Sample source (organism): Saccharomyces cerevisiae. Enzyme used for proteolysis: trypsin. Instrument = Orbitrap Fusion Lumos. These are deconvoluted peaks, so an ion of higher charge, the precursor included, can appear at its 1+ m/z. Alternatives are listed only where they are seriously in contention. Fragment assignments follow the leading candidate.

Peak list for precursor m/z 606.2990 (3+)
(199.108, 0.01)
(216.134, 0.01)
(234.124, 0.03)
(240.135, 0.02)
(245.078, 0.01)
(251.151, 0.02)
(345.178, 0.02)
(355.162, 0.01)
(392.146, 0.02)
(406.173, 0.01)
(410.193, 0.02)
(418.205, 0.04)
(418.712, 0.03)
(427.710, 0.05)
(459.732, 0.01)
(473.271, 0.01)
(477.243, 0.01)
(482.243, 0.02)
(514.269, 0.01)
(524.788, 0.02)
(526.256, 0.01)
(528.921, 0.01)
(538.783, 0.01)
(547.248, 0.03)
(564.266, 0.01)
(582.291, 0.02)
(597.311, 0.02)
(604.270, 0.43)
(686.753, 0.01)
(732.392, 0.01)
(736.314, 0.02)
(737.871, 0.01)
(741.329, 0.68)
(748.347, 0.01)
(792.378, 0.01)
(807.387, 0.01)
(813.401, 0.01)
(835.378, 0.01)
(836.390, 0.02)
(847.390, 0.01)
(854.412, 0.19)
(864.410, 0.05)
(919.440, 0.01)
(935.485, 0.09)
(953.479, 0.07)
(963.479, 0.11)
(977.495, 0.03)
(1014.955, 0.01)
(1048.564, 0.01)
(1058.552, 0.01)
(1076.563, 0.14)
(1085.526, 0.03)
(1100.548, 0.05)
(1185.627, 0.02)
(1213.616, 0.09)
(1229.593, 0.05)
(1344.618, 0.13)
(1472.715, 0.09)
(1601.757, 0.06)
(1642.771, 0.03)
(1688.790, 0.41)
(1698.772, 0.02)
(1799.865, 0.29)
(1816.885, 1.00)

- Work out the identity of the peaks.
  1816.885 -> p+ | 741.329 -> y6+ | 604.270 -> y5+ | 1688.790 -> y14+ | 854.412 -> y7+ | 1076.563 -> b9+ | 1344.618 -> y11+ | 963.479 -> b8+ | 1213.616 -> b10+ | 1472.715 -> y12+ | 935.485 -> a8+ | 953.479 -> y8+ | 1601.757 -> y13+ | 1100.548 -> y9+ | 427.710 -> y7++ | 1229.593 -> y10+ | 864.410 -> b7+ | 418.205 -> y3+ | 547.248 -> y4+ | 1642.771 -> b14+ | 1185.627 -> a10+ | 345.178 -> b3+ | 251.151 -> internal LH | 392.146 -> internal DEF | 482.243 -> b8++ | 1058.552 -> b9-H2O+ | 477.243 -> y8++ | 473.271 -> b4+ | 216.134 -> b2+ | 1048.564 -> a9+ | 847.390 -> b7-NH3+ | 538.783 -> b9++ | 792.378 -> y13-H2O++ | 245.078 -> internal DE | 199.108 -> b2-NH3+

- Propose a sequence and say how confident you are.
  * KSEKDEFVLHGENER	99%

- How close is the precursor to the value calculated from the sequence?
  The error is 0.0 ppm, given a calculated m/z of 606.2990.

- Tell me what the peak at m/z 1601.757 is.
  m/z 1601.757 is y13+: the last 13 residues (EKDEFVLHGENER), charge 1+.